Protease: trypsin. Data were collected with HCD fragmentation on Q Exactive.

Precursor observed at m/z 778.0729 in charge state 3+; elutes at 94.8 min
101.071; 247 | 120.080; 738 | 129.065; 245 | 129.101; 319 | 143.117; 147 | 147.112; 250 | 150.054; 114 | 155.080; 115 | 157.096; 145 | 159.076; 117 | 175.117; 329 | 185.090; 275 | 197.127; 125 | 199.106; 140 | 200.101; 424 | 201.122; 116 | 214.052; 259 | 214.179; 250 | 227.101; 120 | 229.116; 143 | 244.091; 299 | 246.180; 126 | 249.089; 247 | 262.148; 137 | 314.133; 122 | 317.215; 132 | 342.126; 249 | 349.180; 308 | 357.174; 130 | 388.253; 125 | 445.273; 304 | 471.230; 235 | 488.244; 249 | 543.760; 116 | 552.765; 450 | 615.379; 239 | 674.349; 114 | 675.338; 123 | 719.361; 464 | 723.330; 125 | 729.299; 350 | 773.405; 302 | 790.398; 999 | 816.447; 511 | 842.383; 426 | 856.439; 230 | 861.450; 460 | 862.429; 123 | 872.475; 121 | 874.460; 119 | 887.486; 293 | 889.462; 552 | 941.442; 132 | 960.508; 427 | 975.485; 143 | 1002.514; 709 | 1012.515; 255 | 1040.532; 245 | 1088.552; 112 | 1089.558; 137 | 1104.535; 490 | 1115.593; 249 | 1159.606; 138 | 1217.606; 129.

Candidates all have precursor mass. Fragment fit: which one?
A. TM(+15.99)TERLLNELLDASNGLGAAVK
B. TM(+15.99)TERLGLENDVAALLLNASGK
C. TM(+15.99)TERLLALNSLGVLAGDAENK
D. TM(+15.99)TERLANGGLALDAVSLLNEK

Choose A, TM(+15.99)TERLLNELLDASNGLGAAVK.

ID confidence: firm
Identified fragments: 147.11 -> y1+ +K, 246.18 -> y2+ +V, 317.22 -> y3+ +A, 388.25 -> y4+ +A, 445.27 -> y5+ +G, 615.38 -> y7+ +GL, 816.45 -> y9+ +SN, 887.49 -> y10+ +A, 1002.51 -> y11+ +D, 1115.59 -> y12+ +L, 249.09 -> b2+ +TM(+15.99), 861.45 -> b7+, 975.49 -> b8+ +N, 488.24 -> b8++, 1104.54 -> b9+ +E, 552.77 -> b9++, 1217.61 -> b10+ +L, 129.10 -> y1-H2O+, 185.09 -> b2-CH4SO+, 1040.53 -> b9-CH4SO+, 543.76 -> b9-H2O++, 200.10 -> internal-GAA, 357.17 -> internal-LNE